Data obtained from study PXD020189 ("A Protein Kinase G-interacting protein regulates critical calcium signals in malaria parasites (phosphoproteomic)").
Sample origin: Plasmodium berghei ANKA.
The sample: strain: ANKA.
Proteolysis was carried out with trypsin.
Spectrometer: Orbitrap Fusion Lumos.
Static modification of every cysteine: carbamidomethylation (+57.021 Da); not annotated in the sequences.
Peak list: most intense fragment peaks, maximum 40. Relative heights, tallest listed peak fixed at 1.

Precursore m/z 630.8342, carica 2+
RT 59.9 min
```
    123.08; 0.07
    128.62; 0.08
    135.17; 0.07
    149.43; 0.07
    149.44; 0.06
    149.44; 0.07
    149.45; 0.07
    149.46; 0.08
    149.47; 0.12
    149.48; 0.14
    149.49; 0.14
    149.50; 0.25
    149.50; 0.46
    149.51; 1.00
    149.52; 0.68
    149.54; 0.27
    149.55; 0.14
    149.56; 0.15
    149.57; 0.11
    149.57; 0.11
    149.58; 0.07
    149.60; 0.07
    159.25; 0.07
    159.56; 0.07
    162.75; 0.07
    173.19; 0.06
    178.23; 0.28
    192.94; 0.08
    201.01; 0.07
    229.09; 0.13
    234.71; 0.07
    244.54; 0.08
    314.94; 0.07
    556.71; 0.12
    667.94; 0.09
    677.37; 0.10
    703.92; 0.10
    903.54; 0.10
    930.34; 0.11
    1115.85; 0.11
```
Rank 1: NNELLSGIICK
Assignment confidence: 0.90
Modifications: only the fixed ones
Calculated monoisotopic mass: 1259.6544 Da
Matched intensity: 5%
Residues whose order the peaks leave open: S6-K11
Identified fragments: 677.37 = y6 | 903.54 = y8 +LL | 229.09 = b2 +NN